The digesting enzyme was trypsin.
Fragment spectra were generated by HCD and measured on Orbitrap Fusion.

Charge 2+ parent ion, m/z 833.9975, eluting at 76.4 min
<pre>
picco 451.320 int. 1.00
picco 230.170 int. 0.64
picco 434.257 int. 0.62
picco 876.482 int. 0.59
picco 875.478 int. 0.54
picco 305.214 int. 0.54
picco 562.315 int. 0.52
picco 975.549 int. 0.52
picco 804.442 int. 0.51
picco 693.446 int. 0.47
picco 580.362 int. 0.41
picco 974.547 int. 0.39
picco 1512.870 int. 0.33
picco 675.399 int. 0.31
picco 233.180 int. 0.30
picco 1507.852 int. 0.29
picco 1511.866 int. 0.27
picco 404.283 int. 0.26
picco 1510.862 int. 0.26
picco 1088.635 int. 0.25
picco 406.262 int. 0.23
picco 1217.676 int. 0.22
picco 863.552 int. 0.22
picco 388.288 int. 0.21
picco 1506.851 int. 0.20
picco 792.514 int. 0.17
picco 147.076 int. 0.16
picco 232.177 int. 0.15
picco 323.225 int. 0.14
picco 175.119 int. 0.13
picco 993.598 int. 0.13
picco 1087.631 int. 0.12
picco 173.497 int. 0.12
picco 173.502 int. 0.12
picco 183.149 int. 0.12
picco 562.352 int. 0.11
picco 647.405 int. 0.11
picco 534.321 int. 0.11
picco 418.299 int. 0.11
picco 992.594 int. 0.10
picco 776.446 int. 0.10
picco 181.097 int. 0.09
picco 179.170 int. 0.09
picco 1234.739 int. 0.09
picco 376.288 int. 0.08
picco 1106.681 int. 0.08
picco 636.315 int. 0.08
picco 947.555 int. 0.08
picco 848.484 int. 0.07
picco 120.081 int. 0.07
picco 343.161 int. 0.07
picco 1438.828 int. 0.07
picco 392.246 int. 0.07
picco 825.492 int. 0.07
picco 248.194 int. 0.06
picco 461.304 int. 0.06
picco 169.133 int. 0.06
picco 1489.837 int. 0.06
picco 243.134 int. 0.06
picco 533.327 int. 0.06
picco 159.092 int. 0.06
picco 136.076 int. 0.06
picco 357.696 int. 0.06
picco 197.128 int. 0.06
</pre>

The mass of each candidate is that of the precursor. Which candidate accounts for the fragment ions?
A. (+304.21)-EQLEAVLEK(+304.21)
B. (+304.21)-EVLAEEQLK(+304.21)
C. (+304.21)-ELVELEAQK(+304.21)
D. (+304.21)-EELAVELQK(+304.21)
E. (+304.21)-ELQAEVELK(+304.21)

The answer is A, (+304.21)-EQLEAVLEK(+304.21). Number of matched b and y ions: 13 for A, 4 for B, 3 for C, 4 for D and 8 for E.

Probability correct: 99%
Assigned peaks: 243.134 (internal LE), 305.214 (intact tag), 406.262 (a1), 434.257 (b1), 451.320 (y1), 534.321 (a2), 562.315 (b2), 562.352 (y2-H2O), 580.362 (y2), 647.405 (a3), 675.399 (b3), 693.446 (y3), 776.446 (a4), 792.514 (y4), 804.442 (b4), 863.552 (y5), 875.478 (b5), 876.482 (b5 isotope), 974.547 (b6), 992.594 (y6), 993.598 (y6 isotope), 1087.631 (b7)